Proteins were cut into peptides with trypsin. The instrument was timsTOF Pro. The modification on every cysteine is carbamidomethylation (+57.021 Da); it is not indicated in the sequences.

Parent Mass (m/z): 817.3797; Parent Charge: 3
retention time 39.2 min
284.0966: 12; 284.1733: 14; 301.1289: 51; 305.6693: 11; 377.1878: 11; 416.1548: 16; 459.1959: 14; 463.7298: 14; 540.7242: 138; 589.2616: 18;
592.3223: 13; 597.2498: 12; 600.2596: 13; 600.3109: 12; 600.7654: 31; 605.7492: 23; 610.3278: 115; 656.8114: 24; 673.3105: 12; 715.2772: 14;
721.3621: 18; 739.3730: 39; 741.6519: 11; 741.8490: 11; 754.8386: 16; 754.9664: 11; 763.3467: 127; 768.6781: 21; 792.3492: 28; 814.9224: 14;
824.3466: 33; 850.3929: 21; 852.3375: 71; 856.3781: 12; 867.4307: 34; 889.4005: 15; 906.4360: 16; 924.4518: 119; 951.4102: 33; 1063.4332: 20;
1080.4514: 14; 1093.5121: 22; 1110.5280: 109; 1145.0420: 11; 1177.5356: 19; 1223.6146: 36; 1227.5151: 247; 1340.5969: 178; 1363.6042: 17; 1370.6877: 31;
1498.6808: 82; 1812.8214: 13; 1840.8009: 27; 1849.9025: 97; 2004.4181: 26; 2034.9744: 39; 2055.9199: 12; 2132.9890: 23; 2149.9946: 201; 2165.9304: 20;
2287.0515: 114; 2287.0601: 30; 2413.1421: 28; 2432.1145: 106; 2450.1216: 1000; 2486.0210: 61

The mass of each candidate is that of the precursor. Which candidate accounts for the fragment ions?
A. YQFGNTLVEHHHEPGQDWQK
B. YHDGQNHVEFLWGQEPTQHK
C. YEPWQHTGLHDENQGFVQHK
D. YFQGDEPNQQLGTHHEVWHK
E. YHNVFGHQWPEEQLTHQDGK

Candidate B, YHDGQNHVEFLWGQEPTQHK. Counting the matched b and y ions gives 1 for A, 25 for B, 2 for C, 2 for D and 4 for E.

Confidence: very strong, 99%
Peak identities: 284.1733 -> y2, 301.1289 -> b2, 305.6693 -> y5++, 416.1548 -> b3, 540.7242 -> b9++, 592.3223 -> y5-H2O, 605.7492 -> b10-NH3++, 610.3278 -> y5, 715.2772 -> b6, 721.3621 -> y6-H2O, 739.3730 -> y6, 741.8490 -> y12-NH3++, 754.8386 -> b12-H2O++, 792.3492 -> b13++, 824.3466 -> a7, 850.3929 -> y7-NH3, 852.3375 -> b7, 856.3781 -> b14++, 867.4307 -> y7, 906.4360 -> y8-H2O, 924.4518 -> y8, 951.4102 -> b8, 1063.4332 -> b9-NH3, 1080.4514 -> b9, 1093.5121 -> y9-NH3, 1110.5280 -> y9, 1223.6146 -> y10, 1227.5151 -> b10, 1340.5969 -> b11, 1370.6877 -> y11, 1840.8009 -> b15, 1849.9025 -> y15, 2034.9744 -> y17, 2132.9890 -> y18-NH3, 2149.9946 -> y18, 2287.0601 -> y19, 2450.1216 -> precursor